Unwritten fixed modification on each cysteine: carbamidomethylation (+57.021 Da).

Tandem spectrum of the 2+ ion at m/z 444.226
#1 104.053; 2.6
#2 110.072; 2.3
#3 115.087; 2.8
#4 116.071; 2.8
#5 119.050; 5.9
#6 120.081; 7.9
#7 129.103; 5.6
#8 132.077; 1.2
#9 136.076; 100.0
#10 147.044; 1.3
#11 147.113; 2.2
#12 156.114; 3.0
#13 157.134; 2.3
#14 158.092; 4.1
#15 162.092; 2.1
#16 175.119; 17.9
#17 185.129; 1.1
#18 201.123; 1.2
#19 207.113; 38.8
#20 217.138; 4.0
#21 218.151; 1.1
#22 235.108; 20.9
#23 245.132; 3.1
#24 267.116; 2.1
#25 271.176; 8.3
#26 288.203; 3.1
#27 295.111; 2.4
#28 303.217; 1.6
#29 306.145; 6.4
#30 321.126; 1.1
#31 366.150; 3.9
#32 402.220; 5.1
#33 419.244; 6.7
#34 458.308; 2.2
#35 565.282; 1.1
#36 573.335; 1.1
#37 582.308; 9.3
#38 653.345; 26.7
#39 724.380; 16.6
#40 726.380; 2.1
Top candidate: YAAYMLR
Confidence: almost certain, 99%
Modifications: none
Monoisotopic mass: 886.4371 Da
Intensity explained: 85%
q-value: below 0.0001
Protein: Glyceraldehyde-3-phosphate dehydrogenase (gpd-1, P54118)
Taxon: Neurospora crassa
Measured neutral mass: 886.437 Da
What each peak is:
* 104.05 = M immonium
* 136.08 = Y immonium
* 158.09 = y1-17
* 175.12 = y1
* 207.11 = a2
* 217.14 = int. ML-28
* 235.11 = b2
* 245.13 = int. ML
* 267.12 = int. YM-28
* 271.18 = y2-17
* 288.20 = y2
* 295.11 = int. YM
* 306.15 = b3
* 366.15 = int. AYM
* 402.22 = y3-17
* 419.24 = y3
* 565.28 = y4-17
* 582.31 = y4
* 653.35 = y5
* 724.38 = y6

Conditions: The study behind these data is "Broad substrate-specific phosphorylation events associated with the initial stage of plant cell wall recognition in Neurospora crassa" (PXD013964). This one is from Neurospora crassa. Conditions of this sample: strain: FGSC 2489; genotype: wild type; medium: Vogel's salts, pre-grown on 2% sucrose; treatment: D-galacturonic acid + L-rhamnose; dose: 1 mM each; time: 2 minute. Digestion protease: trypsin. Instrument: Q Exactive.